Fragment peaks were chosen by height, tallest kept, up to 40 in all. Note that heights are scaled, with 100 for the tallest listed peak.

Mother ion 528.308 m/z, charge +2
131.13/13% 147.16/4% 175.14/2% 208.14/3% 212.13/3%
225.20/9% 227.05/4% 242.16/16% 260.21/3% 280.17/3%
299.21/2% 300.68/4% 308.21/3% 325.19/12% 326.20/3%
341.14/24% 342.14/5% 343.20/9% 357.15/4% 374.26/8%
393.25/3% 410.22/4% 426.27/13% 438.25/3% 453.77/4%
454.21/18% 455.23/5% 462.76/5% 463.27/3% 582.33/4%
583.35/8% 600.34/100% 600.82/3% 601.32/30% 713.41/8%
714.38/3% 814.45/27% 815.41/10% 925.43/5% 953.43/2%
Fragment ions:
- 147.16: y1+
- 212.13: a2+
- 242.16: y2-H2O+
- 260.21: y2+
- 341.14: b3+
- 426.27: a4+
- 454.21: b4+
- 455.23: b4+ iso1
Likeliest peptide: (pyro)-QQTLTLQIK (highly likely, 90%)
Modified residues: cyclisation to pyroglutamate on the N-terminus
Monoisotopic mass: 1054.6023 Da
Intensity explained: 22%
Backbone bonds with an ion: 4 of 8
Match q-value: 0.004
Source protein: Uncharacterized protein (Tery_1900, Q114B9)
Organism: Trichodesmium erythraeum
Neutral mass: 1054.601 Da
Residues whose order the peaks leave open: Q1-T3, T5-Q7

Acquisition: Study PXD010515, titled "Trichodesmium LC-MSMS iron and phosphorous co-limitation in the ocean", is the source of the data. Organism(s): Trichodesmium erythraeum IMS101. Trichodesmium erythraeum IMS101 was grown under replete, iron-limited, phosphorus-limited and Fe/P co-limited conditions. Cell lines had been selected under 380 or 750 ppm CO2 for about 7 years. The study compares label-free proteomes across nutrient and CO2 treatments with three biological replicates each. Sample conditions: strain: IMS101. Protein digestion was performed with trypsin. Acquisition was done on Orbitrap Fusion. Fragment m/z values are accurate only to about 0.5.